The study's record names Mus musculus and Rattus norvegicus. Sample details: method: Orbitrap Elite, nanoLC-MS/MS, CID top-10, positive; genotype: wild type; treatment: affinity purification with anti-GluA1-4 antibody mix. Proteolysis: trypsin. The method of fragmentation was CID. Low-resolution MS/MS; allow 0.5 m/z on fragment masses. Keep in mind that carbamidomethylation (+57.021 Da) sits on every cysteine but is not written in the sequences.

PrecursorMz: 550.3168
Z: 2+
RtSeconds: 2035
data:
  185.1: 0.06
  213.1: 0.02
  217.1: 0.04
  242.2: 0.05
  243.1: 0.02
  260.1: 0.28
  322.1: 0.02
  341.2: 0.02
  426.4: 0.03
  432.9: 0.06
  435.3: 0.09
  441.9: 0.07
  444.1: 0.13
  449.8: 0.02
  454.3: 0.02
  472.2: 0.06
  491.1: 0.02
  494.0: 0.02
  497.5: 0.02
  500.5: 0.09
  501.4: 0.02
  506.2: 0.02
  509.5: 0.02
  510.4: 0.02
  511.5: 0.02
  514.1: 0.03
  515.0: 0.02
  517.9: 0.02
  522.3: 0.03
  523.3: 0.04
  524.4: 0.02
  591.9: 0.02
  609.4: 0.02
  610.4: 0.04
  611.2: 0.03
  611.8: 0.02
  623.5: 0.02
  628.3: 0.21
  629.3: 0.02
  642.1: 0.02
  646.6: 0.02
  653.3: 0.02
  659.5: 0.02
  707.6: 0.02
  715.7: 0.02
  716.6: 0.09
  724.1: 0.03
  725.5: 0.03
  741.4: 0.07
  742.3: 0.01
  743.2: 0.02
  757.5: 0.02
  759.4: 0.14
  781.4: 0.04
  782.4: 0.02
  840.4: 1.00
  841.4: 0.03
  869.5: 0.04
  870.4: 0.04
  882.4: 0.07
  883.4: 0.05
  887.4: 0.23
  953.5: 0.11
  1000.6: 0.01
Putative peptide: VIQMRPDLK (0.99)
PTMs: none
Monoisotopic mass: 1098.6219 Da
Explained intensity: 66%
Cleavages seen: 5 of 8
Observed mass: 1098.619 Da
Assigned peaks: a_2+ 185.1, b_2+ 213.1, y_2-H2O+ 242.2, y_2+ 260.1, b_3+ 341.2, y_7-H2O++ 435.3, y_7++ 444.1, y_8++ 500.5, b_5+ or y_5+ 628.3, y_6-H2O+ 741.4, y_6+ 759.4, b_7+ 840.4, b_7+ isotope 841.4, y_7-H2O+ 869.5, y_7-NH3+ 870.4, y_7+ 887.4, b_8+ 953.5